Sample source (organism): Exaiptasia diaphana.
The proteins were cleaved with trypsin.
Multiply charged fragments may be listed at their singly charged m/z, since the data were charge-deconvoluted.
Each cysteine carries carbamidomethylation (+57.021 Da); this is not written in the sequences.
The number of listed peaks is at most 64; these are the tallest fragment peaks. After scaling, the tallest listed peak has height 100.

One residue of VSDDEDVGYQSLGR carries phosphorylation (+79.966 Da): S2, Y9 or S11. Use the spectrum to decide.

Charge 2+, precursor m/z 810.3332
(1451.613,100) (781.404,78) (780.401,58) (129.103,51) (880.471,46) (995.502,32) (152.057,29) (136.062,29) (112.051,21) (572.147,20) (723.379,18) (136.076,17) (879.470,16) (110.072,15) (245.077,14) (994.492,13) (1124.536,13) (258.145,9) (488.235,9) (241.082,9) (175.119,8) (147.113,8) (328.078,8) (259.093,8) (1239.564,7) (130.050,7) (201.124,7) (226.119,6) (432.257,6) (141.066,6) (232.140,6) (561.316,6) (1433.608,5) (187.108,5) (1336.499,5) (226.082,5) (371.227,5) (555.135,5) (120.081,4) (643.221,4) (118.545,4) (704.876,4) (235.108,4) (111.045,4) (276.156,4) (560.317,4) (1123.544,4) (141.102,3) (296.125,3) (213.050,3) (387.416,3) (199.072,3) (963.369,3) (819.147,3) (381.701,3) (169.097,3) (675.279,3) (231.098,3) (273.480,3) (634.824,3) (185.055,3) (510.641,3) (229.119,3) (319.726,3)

The ions y6 at 723.379, y7 at 780.401 and y8 at 879.470 fit S2 and not Y9. The observation of y6 at 723.379, y7 at 780.401 and y8 at 879.470 is consistent with S2 and inconsistent with S11. With the modification at S2, the peptide reads VS(ph)DDEDVGYQSLGR.

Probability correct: 99%
Ion assignments: {"175.119": "y1", "232.140": "y2", "432.257": "y4", "560.317": "y5", "723.379": "y6", "780.401": "y7", "879.470": "y8", "994.492": "y9", "1123.544": "y10", "381.701": "y7-H2O++", "169.097": "b2-H3PO4", "643.221": "b6-H3PO4", "136.076": "Y immonium"}